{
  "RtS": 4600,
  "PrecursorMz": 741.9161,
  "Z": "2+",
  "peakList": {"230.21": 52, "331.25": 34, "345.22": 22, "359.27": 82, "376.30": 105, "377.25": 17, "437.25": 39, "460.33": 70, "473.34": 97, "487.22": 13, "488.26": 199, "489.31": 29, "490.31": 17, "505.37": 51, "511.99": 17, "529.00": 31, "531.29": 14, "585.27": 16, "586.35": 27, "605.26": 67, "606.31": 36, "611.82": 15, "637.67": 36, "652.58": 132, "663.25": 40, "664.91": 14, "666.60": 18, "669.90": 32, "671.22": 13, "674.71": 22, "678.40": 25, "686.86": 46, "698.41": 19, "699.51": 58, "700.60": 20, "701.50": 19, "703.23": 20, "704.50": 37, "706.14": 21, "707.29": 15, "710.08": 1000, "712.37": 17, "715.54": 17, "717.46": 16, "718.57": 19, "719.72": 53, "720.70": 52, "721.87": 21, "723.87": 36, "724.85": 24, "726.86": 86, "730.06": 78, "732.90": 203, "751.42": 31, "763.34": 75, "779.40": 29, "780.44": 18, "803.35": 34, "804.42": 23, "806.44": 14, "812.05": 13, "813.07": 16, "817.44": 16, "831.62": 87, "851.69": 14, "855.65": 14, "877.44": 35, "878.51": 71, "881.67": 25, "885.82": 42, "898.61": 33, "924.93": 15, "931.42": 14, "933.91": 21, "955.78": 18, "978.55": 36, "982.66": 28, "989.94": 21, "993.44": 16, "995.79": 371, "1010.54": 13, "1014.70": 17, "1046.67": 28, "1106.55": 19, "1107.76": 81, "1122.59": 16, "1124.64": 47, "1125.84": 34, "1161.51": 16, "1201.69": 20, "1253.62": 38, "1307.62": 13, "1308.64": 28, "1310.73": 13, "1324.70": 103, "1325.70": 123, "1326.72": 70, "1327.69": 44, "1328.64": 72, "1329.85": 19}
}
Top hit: [TMT6plex]-EEPFVFEK[TMT6plex]
Chance of being right: 99%
Chemical formula: C65[13C]8H109N11[15N]2O19
Calculated monoisotopic mass: 1481.8172 Da
Precursor error: +0.3 ppm
Explained intensity: 32%
Cleavages seen: 7 of 7
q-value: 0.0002
Source protein: 1-phosphatidylinositol 4,5-bisphosphate phosphodiesterase beta-2 (PLCB2, Q00722)
Protein positions: 735-742
Stretches of unproven order: none
Peaks accounted for: 376.30: y1; 505.37: y2; 652.58: y3; 751.42: y4; 898.61: y5; 995.79: y6; 1124.64: y7; 359.27: b1; 488.26: b2; 831.62: b5; 881.67: y5-NH3; 331.25: a1; 460.33: a2; 704.50: a4; 1107.76: b7 or y7-NH3; 732.90: precursor-H2O 2+; 377.25: y1 isotope; 489.31: b2 isotope; 1125.84: y7 isotope

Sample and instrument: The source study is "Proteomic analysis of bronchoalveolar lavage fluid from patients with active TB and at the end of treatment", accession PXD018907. Sample organism: Homo sapiens. Experimental condition: material: bronchoalveolar lavage fluid supernatant; mixed groups: active TB pretreatment and end of treatment in one TMT set; extract: albumin and IgG depleted, C18 StageTip fractionated peptides; fraction: fraction 3. Enzymatic digestion was performed using trypsin. MS2 spectra: CID, acquired on Orbitrap Fusion Lumos. Fragment m/z values are accurate only to about 0.5.